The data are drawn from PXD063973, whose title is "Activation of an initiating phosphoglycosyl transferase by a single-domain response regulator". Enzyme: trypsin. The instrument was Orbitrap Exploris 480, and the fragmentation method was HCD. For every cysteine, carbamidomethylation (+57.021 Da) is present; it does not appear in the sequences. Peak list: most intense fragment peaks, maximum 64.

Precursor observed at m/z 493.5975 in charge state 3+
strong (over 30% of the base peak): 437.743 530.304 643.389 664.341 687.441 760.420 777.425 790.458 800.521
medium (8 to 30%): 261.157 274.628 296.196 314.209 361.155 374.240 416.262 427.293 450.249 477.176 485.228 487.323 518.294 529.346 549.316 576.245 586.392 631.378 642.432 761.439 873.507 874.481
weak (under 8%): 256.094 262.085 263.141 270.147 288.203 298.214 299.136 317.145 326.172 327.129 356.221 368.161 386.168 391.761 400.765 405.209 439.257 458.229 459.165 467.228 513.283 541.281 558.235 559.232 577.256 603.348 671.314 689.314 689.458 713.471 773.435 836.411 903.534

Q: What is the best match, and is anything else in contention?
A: SQTCVIFINQIR
How sure: 0.99
Lower-ranked matches: nothing close

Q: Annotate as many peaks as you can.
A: [(288.203, "y2"), (416.262, "y3"), (530.304, "y4"), (643.389, "y5"), (790.458, "y6"), (903.534, "y7"), (317.145, "b3"), (477.176, "b4"), (576.245, "b5"), (513.283, "y4-NH3"), (773.435, "y6-NH3"), (299.136, "b3-H2O"), (459.165, "b4-H2O"), (558.235, "b5-H2O"), (671.314, "b6-H2O"), (361.155, "int(TCV)")]
Probable second peptide in the scan: LPLDVGAFR, charge 2, m/z 494.28; its peaks: b4 439.257, y4 450.249, y5 549.316, y6 664.341, y7 777.425, y8 874.481